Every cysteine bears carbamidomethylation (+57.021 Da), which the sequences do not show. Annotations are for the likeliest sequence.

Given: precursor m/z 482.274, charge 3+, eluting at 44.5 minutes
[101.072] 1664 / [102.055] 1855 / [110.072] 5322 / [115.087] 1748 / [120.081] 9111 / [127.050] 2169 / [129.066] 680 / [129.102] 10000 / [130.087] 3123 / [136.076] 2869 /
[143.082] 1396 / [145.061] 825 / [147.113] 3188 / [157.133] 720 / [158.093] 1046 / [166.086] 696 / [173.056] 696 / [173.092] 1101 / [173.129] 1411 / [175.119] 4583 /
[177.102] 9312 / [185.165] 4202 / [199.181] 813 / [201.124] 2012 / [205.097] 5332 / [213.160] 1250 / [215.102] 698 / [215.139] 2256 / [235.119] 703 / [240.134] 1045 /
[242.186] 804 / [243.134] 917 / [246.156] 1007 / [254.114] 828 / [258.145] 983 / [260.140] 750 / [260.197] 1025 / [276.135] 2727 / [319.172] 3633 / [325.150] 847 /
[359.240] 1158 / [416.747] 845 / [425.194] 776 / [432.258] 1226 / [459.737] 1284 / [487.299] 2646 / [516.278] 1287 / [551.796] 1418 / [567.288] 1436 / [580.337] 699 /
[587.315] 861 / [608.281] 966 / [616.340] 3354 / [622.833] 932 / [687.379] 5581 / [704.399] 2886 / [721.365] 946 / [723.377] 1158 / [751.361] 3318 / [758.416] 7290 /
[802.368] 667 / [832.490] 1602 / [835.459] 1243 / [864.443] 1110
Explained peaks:
147.113,y1 +K
704.399,y7
832.490,y8 +K
416.747,y8^2+
580.337,y11^2+ +VDI
173.056,b2 +GD
129.102,y1-H2O
130.087,y1-NH3
145.061,a2
258.145,a3
101.072,Q immonium
Suggested sequence: GDIVDIKGTGTIQK
Confidence: highly likely, 90%
Intensity explained: 19%
Measured neutral mass: 1443.800 Da
Order not fixed by the main ion series: G1-D2, V4-I6, G8-Q13
Likely also present: GFAAEQLAR (2+), giving y1 175.119, b2 205.097, y2 246.156, b3 276.135, y3 359.240, y4 487.299, y5 616.340, y6 687.379, y7 758.416

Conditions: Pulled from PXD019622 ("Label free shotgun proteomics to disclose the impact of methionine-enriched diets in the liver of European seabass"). Sample species: Dicentrarchus labrax. The sample: material: liver; time: 85 days of feeding. Proteins were digested with trypsin. Tandem mass spectra were obtained on Q Exactive.